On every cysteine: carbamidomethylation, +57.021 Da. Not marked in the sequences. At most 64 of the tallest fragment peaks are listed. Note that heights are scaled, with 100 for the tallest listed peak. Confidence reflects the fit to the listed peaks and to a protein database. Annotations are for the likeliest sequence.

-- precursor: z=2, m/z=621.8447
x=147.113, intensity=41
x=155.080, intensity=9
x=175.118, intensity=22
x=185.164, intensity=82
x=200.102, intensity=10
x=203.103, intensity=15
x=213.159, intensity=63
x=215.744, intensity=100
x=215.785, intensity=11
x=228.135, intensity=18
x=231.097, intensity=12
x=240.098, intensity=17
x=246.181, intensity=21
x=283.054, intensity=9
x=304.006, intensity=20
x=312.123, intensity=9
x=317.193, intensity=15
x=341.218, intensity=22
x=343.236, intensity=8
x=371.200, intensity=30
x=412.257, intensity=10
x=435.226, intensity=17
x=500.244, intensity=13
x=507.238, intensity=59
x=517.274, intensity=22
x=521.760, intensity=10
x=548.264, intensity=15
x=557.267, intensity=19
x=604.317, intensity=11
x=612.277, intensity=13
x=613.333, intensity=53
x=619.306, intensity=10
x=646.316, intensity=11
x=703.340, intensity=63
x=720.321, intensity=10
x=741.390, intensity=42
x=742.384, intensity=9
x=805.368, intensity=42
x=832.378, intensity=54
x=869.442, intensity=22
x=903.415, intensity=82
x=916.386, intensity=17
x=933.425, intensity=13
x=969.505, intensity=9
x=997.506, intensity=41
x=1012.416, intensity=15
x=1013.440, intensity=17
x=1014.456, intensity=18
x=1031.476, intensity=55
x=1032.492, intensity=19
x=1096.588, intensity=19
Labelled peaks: {"147.11": "y1", "246.18": "y2", "371.20": "b3", "500.24": "b4", "613.33": "b5", "741.39": "b6", "869.44": "b7", "435.23": "b7(2+)", "997.51": "b8", "1096.59": "b9", "969.51": "y8-H2O"}
Interpretation: RVDELQQQVK
Match probability: 99%
Other candidates: none close
Modified residues: none; Theoretical neutral mass: 1241.6728 Da; Precursor error: +1.6 ppm; Bonds covered: 7 of 9; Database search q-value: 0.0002; Order not fixed by the main ion series: R1-D3
Probable second peptide in the scan: IVQAEGEAEAAR, 2+, precursor 622.32. Ions: y1 175.12, b2 213.16, y3 317.19, b3 341.22, b4 412.26, y5 517.27, y6 646.32, y7 703.34, y8 832.38, y9 903.42, y10 1031.48

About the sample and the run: Derived from Bos taurus. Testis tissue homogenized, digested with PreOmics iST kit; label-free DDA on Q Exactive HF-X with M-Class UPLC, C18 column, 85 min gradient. Sample details: material: testes parenchyma. Digestion: trypsin. Fragmentation = HCD.